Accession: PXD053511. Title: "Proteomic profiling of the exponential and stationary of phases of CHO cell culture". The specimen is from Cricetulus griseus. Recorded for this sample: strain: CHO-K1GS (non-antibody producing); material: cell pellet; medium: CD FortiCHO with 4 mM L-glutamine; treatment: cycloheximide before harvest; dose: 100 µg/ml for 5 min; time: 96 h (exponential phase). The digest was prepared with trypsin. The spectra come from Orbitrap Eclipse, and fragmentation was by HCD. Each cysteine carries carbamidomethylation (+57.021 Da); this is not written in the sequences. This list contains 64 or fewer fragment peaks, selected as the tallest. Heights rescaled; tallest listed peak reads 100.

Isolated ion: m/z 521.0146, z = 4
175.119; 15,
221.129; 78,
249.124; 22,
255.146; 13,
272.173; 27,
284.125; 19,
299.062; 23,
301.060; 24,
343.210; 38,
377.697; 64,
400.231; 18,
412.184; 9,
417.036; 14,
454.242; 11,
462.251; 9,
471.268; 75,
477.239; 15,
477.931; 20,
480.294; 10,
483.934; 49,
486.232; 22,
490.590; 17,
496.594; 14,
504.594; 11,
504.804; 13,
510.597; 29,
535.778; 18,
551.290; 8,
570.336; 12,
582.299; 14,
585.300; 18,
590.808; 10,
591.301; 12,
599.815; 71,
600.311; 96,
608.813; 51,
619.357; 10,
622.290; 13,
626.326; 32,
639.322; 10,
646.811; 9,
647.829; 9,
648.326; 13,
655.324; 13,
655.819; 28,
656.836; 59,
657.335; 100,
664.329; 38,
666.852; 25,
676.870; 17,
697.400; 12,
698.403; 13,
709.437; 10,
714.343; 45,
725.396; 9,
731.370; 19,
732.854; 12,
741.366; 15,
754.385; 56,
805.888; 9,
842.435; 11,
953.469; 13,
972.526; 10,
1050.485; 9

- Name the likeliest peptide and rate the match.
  {"DRVDVEKVEEQPGEQAPR": "confident, 99%"}

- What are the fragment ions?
  175.119 = y1; 272.173 = y2; 343.210 = y3; 471.268 = y4; 600.311 = y5; 657.335 = y6; 754.385 = y7; 377.697 = y7²⁺; 486.232 = b4; 585.300 = b5; 714.343 = b6; 842.435 = b7; 535.778 = b9²⁺; 664.329 = b11²⁺; 741.366 = b13²⁺; 805.888 = b14²⁺; 255.146 = y2-NH3; 454.242 = y4-NH3; 582.299 = y5-H2O; 639.322 = y6-H2O; 462.251 = b8-H2O²⁺; 655.324 = b11-H2O²⁺; 655.819 = b11-NH3²⁺; 732.854 = b13-NH3²⁺; 284.125 = internal-PGE; 412.184 = internal-EQPG

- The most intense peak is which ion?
  Peak at m/z 657.335, assigned y6: the last 6 residues (GEQAPR), charge 1+.